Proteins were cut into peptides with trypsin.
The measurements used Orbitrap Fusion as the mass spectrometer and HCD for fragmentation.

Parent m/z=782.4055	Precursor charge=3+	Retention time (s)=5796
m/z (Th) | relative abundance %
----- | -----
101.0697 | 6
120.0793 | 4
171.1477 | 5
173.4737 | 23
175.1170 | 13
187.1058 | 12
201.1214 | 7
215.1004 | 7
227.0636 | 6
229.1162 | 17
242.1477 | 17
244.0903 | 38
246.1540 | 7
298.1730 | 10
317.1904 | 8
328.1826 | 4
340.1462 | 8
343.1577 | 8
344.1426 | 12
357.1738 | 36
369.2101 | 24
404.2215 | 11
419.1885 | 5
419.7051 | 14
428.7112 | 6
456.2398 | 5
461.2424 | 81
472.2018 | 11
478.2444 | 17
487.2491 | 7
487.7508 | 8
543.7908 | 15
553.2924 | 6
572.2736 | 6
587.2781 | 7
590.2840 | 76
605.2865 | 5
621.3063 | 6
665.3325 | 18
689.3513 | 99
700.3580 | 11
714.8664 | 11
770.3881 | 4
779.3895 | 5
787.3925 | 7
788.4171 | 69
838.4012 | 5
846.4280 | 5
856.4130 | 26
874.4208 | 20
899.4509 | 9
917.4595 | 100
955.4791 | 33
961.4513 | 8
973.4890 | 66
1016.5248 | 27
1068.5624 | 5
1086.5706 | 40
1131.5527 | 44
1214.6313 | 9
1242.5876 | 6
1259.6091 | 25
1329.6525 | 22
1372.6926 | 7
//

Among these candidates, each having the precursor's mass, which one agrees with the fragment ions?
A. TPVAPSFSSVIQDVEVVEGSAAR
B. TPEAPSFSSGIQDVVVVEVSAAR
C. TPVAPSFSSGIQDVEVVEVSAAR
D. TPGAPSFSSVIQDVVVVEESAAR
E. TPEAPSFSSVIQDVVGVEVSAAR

Result: A, TPVAPSFSSVIQDVEVVEGSAAR. A count of matched b and y ions gives 23 for A, 4 for B, 10 for C, 4 for D and 5 for E.

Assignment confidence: 95%
What each peak is:
ion	m/z
y(1)	175.1170
y(2)	246.1540
y(3)	317.1904
y(4)	404.2215
y(5)	461.2424
y(6)	590.2840
y(7)	689.3513
y(8)	788.4171
y(9)	917.4595
y(10)	1016.5248
y(11)	1131.5527
y(12)	1259.6091
y(13)	1372.6926
b(3)	298.1730
b(4)	369.2101
b(6)	553.2924
b(7)	700.3580
b(8)	787.3925
b(9)	874.4208
b(10)	973.4890
b(11)	1086.5706
b(12)	1214.6313
b(13)	1329.6525
y(6)-18	572.2736
y(9)-18	899.4509
y(12)-17	1242.5876
y(12)-18(2+)	621.3063
b(9)-18	856.4130
b(10)-18	955.4791
b(11)-18	1068.5624
a(9)	846.4280
int(SV)	187.1058
int(VE-28)	201.1214
int(DV)	215.1004
int(VE)	229.1162
int(IQ)	242.1477
int(QD)	244.0903
int(VEV)	328.1826
int(QDV)	343.1577
int(DVE)	344.1426
int(IQD)	357.1738
int(PSFS)	419.1885
int(VIQD)	456.2398
int(QDVE)	472.2018
int(PSFSSV)	605.2865
immonium Q	101.0697
immonium F	120.0793